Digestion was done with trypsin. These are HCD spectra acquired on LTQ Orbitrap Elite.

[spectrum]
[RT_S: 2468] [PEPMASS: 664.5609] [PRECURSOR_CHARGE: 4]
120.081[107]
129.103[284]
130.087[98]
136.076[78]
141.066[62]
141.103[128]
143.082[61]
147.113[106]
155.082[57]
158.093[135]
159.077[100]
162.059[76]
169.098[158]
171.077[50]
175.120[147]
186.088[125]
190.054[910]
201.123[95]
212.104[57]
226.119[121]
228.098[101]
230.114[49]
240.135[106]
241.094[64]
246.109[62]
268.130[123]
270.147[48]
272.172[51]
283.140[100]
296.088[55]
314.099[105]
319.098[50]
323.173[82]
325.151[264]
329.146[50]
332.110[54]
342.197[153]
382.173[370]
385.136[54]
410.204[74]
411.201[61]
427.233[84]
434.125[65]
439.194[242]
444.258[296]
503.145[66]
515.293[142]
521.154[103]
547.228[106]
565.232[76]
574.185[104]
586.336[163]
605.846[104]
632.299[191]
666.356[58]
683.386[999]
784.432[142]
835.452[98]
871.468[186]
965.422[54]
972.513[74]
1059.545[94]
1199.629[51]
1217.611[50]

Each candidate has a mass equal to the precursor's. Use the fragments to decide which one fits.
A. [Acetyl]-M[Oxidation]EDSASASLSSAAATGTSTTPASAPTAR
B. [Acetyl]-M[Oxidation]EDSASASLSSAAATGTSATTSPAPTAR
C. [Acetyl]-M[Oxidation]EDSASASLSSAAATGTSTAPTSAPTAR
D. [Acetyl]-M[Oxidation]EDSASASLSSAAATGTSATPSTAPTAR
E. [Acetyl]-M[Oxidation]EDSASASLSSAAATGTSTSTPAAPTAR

E
The counts of b and y ions that match are 11 for A, 10 for B, 11 for C, 10 for D and 15 for E.

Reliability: very strong, 99%
Identified fragments: 141.066 = internal SA-H2O, 141.103 = internal PA-CO, 143.082 = internal AA, 158.093 = y1-NH3, 159.077 = internal SA, 162.059 = a1, 169.098 = internal PA, 175.120 = y1, 190.054 = b1, 201.123 = internal SL, 212.104 = internal ASA-H2O, 228.098 = internal SAS-H2O, 230.114 = internal ASA, 240.135 = internal PAA, 246.109 = internal SAS, 270.147 = internal TPA, 314.099 = internal EDS-H2O, 319.098 = b2, 332.110 = internal EDS, 342.197 = y7(2+), 427.233 = y4-NH3, 434.125 = b3, 444.258 = y4, 503.145 = b4-H2O, 515.293 = y5, 521.154 = b4, 574.185 = b5-H2O, 586.336 = y6, 666.356 = y7-NH3, 683.386 = y7, 784.432 = y8, 871.468 = y9, 972.513 = y10, 1059.545 = y11, 1217.611 = y13